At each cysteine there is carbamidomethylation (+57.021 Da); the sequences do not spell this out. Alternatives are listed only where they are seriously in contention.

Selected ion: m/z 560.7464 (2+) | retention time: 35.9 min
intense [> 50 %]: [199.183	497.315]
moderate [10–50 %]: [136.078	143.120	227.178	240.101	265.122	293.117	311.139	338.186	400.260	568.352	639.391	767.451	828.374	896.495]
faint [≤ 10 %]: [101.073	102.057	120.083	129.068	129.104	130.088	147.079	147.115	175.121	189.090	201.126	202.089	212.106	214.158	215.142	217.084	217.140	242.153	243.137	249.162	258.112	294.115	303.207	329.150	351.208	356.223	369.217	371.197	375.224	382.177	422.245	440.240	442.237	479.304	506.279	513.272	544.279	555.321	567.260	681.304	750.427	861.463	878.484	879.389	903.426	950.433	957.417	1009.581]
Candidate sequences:
- YEFNNDYR 99%
Backbone bonds with an ion: 6 of 7; From protein: CTP synthase (pyrG, A0AAW9JQY5); Residues: 464-471; Species: Carnobacterium maltaromaticum; Measured neutral mass: 1119.478 Da
What each peak is:
102.057 → imm. E
120.083 → imm. F
136.078 → imm. Y
175.121 → y1
265.122 → a2
293.117 → b2
338.186 → y2
567.260 → y4
681.304 → y5
828.374 → y6
957.417 → y7

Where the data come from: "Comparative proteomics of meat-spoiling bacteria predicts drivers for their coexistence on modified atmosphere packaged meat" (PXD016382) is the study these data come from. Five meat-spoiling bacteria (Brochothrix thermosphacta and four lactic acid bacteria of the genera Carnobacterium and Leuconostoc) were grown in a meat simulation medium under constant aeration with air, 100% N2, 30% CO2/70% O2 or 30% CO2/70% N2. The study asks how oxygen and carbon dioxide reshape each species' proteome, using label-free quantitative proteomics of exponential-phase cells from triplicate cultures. Conditions of this sample: material: bacterial cells; medium: meat simulation medium; time: exponential growth phase. Digestion enzyme: trypsin. Measured on Q Exactive HF-X (HCD).